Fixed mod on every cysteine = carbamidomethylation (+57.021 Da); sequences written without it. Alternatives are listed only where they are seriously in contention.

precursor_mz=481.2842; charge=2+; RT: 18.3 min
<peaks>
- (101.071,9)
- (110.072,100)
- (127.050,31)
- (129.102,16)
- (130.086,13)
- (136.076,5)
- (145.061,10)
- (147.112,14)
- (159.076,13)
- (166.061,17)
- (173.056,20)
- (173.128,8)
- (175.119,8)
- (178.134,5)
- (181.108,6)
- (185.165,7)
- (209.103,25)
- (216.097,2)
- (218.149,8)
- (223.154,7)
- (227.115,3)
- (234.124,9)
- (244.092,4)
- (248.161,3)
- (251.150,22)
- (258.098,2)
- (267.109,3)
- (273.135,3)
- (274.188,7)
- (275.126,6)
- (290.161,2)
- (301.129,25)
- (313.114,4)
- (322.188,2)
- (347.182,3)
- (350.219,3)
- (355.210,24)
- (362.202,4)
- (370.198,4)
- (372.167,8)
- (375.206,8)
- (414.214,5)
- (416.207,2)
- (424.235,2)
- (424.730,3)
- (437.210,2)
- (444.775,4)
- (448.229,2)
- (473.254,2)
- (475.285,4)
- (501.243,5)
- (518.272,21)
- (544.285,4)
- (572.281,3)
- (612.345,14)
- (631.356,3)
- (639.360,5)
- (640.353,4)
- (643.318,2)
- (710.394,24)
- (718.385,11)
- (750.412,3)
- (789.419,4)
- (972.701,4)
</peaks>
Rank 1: VLHHLNTK
Estimated confidence: 99%
Also possible: -
Elemental formula: C43H72N14O11 | Precursor mass error: +3.5 ppm | Share of listed intensity explained: 31% | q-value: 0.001 | Protein match: Cytoplasmic filament protein A (cfpA, Q9RR47) | Location: 49-56 | Precursor neutral mass: 960.554 Da | Residues the ladder does not order: V1-L2
Interpreted peaks: 110.072 is imm H; 129.102 is y1-H2O; 130.086 is y1-NH3; 147.112 is y1; 185.165 is a2; 248.161 is y2; 350.219 is b3; 362.202 is y3; 375.206 is y6^2+; 475.285 is y4; 612.345 is y5
Likely interfering peptide: GDASIYHAK (2+, m/z 481.24): 173.056 is b2; 218.149 is y2; 244.092 is b3; 355.210 is y3; 518.272 is y4; 631.356 is y5; 718.385 is y6; 789.419 is y7

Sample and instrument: Sample conditions: material: cell pellet. Enzymatic digestion was performed using trypsin. Mass spectrometer: Q Exactive.